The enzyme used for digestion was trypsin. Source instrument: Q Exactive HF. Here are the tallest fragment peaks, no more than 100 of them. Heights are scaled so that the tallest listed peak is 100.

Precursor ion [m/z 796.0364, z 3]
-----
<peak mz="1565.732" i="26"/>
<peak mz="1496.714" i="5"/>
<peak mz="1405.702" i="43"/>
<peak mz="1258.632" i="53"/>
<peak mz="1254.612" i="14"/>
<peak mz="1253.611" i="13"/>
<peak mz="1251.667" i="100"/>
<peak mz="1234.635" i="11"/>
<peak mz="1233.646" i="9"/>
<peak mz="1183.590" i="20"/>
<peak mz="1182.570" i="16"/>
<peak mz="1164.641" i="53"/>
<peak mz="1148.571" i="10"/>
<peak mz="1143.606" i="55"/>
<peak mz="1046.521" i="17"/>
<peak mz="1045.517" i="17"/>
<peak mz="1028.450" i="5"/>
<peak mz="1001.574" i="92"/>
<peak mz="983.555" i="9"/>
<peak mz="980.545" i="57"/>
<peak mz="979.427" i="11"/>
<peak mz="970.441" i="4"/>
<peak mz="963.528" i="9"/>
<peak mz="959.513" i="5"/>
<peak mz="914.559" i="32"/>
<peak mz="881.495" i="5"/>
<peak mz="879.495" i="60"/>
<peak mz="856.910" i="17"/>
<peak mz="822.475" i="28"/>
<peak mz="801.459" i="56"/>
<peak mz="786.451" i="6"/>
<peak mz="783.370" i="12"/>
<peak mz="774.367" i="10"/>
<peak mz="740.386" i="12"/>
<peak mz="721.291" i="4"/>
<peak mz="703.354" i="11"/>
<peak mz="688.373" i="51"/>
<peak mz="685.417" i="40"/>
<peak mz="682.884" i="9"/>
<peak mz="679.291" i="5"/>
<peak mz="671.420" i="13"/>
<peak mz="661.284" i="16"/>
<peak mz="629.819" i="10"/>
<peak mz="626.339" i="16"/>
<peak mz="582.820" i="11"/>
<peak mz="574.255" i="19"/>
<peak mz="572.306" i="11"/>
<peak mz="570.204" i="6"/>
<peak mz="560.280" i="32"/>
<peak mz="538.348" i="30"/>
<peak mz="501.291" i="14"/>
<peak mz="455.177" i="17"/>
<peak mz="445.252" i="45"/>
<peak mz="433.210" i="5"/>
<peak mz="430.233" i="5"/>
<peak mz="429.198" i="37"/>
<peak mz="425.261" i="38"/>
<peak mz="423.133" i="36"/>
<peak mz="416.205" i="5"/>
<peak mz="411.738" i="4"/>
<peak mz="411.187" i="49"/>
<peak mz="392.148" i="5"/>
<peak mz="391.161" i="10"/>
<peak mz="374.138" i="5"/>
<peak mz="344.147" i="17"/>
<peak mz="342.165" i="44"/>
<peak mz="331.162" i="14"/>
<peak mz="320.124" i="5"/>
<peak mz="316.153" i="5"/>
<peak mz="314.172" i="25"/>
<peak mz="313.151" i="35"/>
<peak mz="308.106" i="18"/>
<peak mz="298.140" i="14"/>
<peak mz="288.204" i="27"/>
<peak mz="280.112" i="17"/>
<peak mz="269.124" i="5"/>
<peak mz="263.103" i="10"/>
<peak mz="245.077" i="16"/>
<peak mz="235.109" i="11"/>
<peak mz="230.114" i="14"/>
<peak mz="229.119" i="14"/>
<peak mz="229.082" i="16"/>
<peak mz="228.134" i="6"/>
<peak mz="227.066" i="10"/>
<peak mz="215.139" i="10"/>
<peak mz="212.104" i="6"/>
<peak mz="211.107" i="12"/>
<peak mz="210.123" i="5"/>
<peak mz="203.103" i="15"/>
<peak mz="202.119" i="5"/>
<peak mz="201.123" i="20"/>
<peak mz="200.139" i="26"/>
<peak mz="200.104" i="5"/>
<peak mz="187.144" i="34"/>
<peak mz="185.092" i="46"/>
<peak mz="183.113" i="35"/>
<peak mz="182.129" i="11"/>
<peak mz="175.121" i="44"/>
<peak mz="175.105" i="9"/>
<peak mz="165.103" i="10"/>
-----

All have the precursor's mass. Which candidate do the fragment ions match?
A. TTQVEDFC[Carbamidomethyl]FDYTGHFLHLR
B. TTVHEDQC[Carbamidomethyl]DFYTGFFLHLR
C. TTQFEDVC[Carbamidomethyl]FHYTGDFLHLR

A
The matched b and y ions number 21 for A, 7 for B and 13 for C.

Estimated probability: 0.99
Fragment ions:
- 175.105: a2
- 175.121: y1
- 185.092: b2-H2O
- 203.103: b2
- 288.204: y2
- 313.151: b3-H2O
- 331.162: b3
- 344.147: internal VED
- 374.138: internal EDF-H2O
- 392.148: internal EDF
- 411.738: y6(2+)
- 423.133: internal DFC[Carbamidomethyl]
- 425.261: y3
- 430.233: b4
- 455.177: internal FC[Carbamidomethyl]F
- 538.348: y4
- 570.204: internal DFC[Carbamidomethyl]F
- 572.306: y9(2+)
- 629.819: y10(2+)
- 685.417: y5
- 703.354: y11(2+)
- 774.367: y12-H2O(2+)
- 783.370: y12(2+)
- 822.475: y6
- 856.910: y13(2+)
- 879.495: y7
- 980.545: y8
- 1143.606: y9
- 1258.632: y10
- 1405.702: y11
- 1565.732: y12